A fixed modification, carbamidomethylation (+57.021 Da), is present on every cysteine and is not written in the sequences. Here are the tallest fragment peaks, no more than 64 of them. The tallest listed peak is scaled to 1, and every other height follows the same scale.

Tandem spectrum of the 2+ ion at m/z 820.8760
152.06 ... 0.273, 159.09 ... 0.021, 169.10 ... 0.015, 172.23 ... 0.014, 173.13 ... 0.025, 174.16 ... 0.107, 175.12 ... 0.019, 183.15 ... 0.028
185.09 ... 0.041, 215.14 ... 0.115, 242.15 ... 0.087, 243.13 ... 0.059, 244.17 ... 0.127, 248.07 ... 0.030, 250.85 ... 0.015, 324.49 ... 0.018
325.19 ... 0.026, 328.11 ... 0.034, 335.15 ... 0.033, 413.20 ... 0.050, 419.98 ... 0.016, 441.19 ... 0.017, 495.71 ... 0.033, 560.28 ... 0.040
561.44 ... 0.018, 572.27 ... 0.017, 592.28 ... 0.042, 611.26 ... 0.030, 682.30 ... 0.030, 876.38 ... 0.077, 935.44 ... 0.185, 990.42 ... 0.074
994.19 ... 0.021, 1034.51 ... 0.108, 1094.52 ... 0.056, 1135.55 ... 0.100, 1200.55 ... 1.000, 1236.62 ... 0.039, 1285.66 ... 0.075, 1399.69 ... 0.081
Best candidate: [Gln->pyro-Glu]-QSEIPLNGHAFECR
Match probability: 99%
Close rivals: none close
Elemental formula: C70H105N21O23S
Cleavages seen: 8 of 13
Protein's organism: Caenorhabditis elegans
Neutral mass: 1639.737 Da
Ion assignments: 175.12 y1 | 215.14 int EI-CO | 243.13 int EI | 325.19 int PLN | 328.11 b3 | 335.15 y2 | 413.20 a4 | 441.19 b4 | 495.71 y8^2 | 592.28 y10-NH3^2 | 611.26 y4 | 682.30 y5 | 876.38 y7 | 990.42 y8 | 1200.55 y10

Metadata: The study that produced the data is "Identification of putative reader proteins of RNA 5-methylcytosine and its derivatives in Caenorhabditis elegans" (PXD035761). Taxonomy: Caenorhabditis elegans. Digestion of the proteins employed trypsin. The instrument was Q Exactive. Multiply charged fragments may be listed at their singly charged m/z, since the data were charge-deconvoluted.